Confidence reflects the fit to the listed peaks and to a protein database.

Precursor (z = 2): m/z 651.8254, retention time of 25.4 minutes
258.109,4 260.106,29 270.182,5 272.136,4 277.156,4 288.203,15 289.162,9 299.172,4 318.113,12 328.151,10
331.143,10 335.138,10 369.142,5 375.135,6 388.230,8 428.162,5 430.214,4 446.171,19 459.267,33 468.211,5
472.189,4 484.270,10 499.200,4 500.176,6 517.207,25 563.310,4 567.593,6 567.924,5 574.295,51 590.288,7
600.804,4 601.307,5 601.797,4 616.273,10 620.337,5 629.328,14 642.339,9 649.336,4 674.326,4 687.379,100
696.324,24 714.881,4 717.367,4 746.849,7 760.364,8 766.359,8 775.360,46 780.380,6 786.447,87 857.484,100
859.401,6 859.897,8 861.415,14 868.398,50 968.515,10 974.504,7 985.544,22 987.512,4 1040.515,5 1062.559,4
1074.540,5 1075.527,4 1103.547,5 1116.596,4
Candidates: {"ADMQAVIDAVNR": "99%"}
Chemical formula: C53H91N17O19S
Theoretical neutral mass: 1301.6398 Da
Precursor mass error: -2.7 ppm
Matched intensity: 61%
Termini: one end was not made by the enzyme
Matched peaks: internal MQ at 260.106, y2-NH3 at 272.136, y2 at 289.162, internal QAV at 299.172, b3 at 318.113, internal MQA at 331.143, internal DMQ at 375.135, y3 at 388.230, b4-H2O at 428.162, internal MQAV at 430.214, b4 at 446.171, y4 at 459.267, y9-H2O++ at 484.270, b5-H2O at 499.200, b5-NH3 at 500.176, b5 at 517.207, y5 at 574.295, b6 at 616.273, y6 at 687.379, y7 at 786.447, y8 at 857.484, y9-NH3 at 968.515, y9 at 985.544

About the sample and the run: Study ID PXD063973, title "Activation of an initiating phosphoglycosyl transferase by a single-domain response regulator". The sample material stems from Myxococcus xanthus DK 1622. Experimental condition: strain: DK1622 background; material: cells. The proteins underwent trypsin digestion. These are HCD spectra acquired on Orbitrap Exploris 480.